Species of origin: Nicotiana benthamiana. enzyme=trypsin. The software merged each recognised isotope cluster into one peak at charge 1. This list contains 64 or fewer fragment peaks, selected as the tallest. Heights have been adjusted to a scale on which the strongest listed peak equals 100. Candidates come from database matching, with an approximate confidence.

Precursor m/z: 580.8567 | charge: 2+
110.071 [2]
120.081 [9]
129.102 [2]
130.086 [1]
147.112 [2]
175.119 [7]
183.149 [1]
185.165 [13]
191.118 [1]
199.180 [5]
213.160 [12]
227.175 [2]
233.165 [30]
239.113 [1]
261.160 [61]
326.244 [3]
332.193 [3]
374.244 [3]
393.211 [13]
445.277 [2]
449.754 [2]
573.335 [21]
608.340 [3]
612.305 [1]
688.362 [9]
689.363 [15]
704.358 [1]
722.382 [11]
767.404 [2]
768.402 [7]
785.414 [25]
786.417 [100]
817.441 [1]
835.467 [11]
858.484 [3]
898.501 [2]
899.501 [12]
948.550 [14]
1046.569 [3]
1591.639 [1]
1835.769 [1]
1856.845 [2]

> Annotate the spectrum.
948.550 = y9; 185.165 = a2; 213.160 = b2; 835.467 = y8; 722.382 = y7; 332.193 = y4; 608.340 = y6; 326.244 = b3; 445.277 = y5; 147.112 = y1; 129.102 = y1-H2O; 130.086 = y1-NH3

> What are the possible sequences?
VLLLNYIGGAK
Reliability: 99%

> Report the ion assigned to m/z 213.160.
The ion b2 gives the peak at m/z 213.160; it corresponds to the first 2 residues (VL), charge 1+.